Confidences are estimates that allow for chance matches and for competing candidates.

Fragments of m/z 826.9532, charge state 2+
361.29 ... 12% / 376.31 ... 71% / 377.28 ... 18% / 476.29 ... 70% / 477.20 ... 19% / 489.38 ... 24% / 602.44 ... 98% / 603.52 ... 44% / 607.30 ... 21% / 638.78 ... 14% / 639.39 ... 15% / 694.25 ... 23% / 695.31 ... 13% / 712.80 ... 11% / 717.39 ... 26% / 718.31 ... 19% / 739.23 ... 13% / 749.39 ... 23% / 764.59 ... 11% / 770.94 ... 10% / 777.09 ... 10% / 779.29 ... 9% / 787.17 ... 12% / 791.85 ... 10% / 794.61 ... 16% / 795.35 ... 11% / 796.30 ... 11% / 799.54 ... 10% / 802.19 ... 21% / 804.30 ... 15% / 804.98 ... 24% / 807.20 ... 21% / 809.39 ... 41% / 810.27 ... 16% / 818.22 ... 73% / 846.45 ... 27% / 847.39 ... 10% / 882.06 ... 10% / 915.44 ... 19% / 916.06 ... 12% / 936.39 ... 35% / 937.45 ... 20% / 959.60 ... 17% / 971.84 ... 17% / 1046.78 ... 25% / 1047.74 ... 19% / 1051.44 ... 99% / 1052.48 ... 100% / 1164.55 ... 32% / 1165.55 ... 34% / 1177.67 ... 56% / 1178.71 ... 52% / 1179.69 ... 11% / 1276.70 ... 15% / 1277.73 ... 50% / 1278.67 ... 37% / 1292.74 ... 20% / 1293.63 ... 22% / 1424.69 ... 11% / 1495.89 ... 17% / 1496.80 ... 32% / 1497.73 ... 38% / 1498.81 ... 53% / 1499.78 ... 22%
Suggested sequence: [TMT6plex]-MDMSLEDIIK[TMT6plex]
Reliability: leaning
Not ruled out: [TMT6plex]-MDMSLEDILK[TMT6plex] (doubtful)
Peaks accounted for (best match): 361.29 = b1, 376.31 = y1, 377.28 = y1 isotope, 476.29 = b2, 477.20 = b2 isotope, 489.38 = y2, 602.44 = y3, 603.52 = y3 isotope, 607.30 = b3, 694.25 = b4, 695.31 = b4 isotope, 717.39 = y4, 818.22 = p-H2O²⁺, 846.45 = y5, 847.39 = y5 isotope, 936.39 = b6, 937.45 = b6 isotope, 959.60 = y6, 1046.78 = y7, 1047.74 = y7 isotope, 1051.44 = b7, 1164.55 = b8, 1177.67 = y8, 1178.71 = y8 isotope, 1277.73 = b9, 1278.67 = b9 isotope, 1292.74 = y9

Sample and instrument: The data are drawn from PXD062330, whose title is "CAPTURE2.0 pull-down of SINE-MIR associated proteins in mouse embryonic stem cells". The sample was obtained from Mus musculus. Recorded for this sample: strain: embryonic stem cells; material: cells; extract: CAPTURE2.0 biotin pull-down (biotinylated dCas9 with MIR-targeting sgRNAs). enzyme=trypsin. The measurements used Orbitrap Eclipse as the mass spectrometer and CID for fragmentation. The fragment scans are low resolution (about ±0.5 m/z).